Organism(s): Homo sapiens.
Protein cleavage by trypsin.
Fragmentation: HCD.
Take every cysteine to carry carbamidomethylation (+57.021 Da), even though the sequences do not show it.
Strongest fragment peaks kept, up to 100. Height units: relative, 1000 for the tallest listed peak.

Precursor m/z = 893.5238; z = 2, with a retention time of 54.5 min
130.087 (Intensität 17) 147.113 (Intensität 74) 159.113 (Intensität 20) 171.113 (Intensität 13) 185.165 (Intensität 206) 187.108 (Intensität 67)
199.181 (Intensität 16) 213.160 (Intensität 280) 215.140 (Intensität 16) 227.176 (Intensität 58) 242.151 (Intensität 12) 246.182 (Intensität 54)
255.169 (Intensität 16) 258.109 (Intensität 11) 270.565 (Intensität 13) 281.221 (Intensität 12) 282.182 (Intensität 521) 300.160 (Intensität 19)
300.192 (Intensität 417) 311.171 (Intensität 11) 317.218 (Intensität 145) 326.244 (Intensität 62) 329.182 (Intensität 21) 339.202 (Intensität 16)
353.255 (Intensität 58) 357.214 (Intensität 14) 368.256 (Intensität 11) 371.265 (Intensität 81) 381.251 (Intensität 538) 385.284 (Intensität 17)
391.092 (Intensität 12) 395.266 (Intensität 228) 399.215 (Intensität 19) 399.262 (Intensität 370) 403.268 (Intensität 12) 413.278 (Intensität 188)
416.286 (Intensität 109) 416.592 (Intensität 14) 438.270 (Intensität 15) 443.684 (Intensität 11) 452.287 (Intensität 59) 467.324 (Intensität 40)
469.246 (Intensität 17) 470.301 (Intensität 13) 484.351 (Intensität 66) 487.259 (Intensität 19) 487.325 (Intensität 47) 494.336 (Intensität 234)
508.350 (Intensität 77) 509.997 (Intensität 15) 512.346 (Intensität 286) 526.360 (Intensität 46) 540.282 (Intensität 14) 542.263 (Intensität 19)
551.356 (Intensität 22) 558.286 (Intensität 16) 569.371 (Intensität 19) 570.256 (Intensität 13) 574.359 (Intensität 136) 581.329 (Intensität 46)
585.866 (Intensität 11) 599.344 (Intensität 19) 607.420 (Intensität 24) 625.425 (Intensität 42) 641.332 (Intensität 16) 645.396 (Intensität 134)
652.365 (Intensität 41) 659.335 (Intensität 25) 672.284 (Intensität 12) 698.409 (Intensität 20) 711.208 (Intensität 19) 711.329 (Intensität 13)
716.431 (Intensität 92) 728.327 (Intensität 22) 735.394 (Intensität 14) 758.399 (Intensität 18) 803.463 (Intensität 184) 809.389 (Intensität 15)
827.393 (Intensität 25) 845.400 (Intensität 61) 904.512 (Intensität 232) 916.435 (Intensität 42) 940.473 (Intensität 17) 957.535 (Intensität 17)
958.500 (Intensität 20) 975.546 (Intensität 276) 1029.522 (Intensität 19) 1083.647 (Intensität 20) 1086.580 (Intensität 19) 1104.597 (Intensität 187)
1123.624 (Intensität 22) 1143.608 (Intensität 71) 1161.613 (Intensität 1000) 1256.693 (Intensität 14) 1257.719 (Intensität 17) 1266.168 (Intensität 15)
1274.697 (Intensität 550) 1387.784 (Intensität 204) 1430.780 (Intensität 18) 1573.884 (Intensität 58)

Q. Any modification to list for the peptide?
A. No modification to report.

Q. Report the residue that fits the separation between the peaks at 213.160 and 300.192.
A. It works out to 87.032, which fits serine (S) (residue mass 87.032).

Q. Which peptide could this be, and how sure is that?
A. VISVILGEATSAASAVAVK
Confidence: 0.99
Close rivals: nothing close

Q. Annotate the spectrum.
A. y1-NH3 130.087, y1 147.113, internal SV-CO 159.113, internal LG 171.113, a2 185.165, internal SV 187.108, internal IL-CO 199.181, b2 213.160, internal IL 227.176, internal AVA 242.151, y2 246.182, internal GEA 258.109, b3-H2O 282.182, b3 300.192, y3 317.218, internal VIL 326.244, internal ASAV 329.182, a4 371.265, b4-H2O 381.251, b4 399.262, internal ISVI 413.278, y4 416.286, y5-NH3 470.301, a5 484.351, y5 487.325, b5-H2O 494.336, b5 512.346, y6 574.359, b6-H2O 607.420, b6 625.425, y7 645.396, y8 716.431, y9 803.463, y10 904.512, y11-H2O 957.535, y11 975.546, y12-H2O 1086.580, y12 1104.597, y13-H2O 1143.608, y13 1161.613, y14-H2O 1256.693, y14 1274.697, y15 1387.784, y17 1573.884

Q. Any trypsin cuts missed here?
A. No.

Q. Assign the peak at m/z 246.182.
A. m/z 246.182, ion y2, the last 2 residues (VK), charge 1+.

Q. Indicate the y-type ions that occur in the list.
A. y1, y2, y3, y4, y5, y6, y7, y8, y9, y10, y11, y12, y13, y14, y15 and y17.